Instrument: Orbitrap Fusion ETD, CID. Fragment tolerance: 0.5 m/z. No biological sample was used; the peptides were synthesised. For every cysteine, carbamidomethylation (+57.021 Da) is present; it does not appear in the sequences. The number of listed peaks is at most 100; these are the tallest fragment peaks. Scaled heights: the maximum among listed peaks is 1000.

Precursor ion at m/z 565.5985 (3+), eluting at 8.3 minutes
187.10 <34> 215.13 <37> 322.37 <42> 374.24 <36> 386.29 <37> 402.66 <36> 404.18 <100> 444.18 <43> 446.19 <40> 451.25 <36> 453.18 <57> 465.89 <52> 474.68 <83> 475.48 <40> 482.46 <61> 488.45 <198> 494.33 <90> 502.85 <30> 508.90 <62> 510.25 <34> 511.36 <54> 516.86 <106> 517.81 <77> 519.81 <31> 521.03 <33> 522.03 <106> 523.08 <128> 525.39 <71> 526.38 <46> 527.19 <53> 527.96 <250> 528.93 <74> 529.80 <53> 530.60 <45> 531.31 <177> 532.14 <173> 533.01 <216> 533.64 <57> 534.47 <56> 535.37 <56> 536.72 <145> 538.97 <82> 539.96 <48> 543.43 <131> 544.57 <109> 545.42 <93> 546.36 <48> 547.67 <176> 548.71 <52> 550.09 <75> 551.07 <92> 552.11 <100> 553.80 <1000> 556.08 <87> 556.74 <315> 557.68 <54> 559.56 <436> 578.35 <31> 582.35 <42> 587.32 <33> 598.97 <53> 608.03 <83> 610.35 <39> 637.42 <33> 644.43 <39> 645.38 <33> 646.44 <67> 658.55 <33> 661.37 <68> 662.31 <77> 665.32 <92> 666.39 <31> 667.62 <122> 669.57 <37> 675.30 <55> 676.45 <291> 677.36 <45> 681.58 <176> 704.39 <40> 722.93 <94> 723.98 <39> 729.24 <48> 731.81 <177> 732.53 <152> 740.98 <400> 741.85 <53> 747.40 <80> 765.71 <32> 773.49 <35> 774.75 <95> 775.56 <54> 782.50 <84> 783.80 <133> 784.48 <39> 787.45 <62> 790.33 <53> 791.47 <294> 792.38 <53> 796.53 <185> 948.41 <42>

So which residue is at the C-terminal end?
K = lysine.

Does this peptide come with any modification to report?
The answer is no.

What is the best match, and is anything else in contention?
1) LTEHEHGTEEKPCK: very high, 99%

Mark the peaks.
  187.10 a(2)
  215.13 b(2)
  404.18 y(3)
  474.68 y(8)++
  494.33 y(12)+++
  543.43 y(9)++
  559.56 prec-H2O+++
  608.03 y(10)++
  610.35 b(5)
  661.37 y(5)
  676.45 y(11)++
  740.98 y(12)++
  747.40 b(6)
  774.75 b(13)++
  782.50 y(13)-H2O++
  790.33 y(6)
  791.47 y(13)++
  948.41 y(8)

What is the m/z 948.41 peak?
Assignment for m/z 948.41: y(8), i.e. the last 8 residues (GTEEKPCK), charge 1+.

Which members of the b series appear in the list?
b2, b5, b6 and b13.